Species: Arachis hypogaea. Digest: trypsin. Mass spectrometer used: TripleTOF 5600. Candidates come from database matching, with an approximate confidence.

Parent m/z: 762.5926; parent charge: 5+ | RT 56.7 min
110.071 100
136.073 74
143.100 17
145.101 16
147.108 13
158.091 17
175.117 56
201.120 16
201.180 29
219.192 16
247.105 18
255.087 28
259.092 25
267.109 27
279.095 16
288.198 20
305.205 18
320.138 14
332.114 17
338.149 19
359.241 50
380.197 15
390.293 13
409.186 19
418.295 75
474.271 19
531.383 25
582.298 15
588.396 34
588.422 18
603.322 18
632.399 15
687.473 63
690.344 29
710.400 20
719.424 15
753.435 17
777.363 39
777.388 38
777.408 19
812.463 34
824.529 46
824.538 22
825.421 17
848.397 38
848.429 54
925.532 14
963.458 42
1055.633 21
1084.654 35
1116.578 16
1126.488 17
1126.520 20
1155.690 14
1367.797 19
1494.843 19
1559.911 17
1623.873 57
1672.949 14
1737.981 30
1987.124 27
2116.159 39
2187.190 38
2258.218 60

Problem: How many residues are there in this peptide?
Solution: Peptide length = 33 residues.

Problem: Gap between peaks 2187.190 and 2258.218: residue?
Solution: It works out to 71.028, which fits alanine (A) (residue mass 71.037).

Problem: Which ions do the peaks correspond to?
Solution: 175.117 is y1 +R | 359.241 is y3 +IA | 474.271 is y4 +D | 690.344 is y6 +SE | 777.363 is y7 +S | 848.397 is y8 +A | 1126.488 is y10 +YD | 418.295 is b1 +[iTRAQ8plex]-I | 531.383 is b2 +L | 588.396 is b3 +G | 687.473 is b4 +V | 824.529 is b5 +H | 1084.654 is b7 +IM[Oxidation] | 1155.690 is b8 +A | 719.424 is b11(2+) +PNA | 1494.843 is b12 +G | 1623.873 is b13 +E | 925.532 is b15(2+) +LI | 1987.124 is b16 +H | 2116.159 is b17 +E | 2187.190 is b18 +A | 2258.218 is b19 +A | 158.091 is y1-NH3 | 710.400 is b11-H2O(2+) | 267.109 is HE internal | 320.138 is HEA-H2O internal | 338.149 is HEA internal | 409.186 is HEAA internal | 110.071 is immonium H | 136.073 is immonium Y

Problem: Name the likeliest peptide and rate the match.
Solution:
- [iTRAQ8plex]-ILGVHIM[Oxidation]APNAGELIHEAAIALQYDASSEDIAR	very high, 99%

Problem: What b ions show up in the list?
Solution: b1, b2, b3, b4, b5, b7, b8, b11, b12, b13, b15, b16, b17, b18 and b19.

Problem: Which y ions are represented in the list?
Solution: y1, y3, y4, y6, y7, y8 and y10.

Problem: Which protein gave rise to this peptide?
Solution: Dihydrolipoyl dehydrogenase (Ahy_B01g055422, A0A445AW73), residues 451 to 483 (not unique: other genes encoding it, 1).

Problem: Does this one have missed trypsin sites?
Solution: There are none.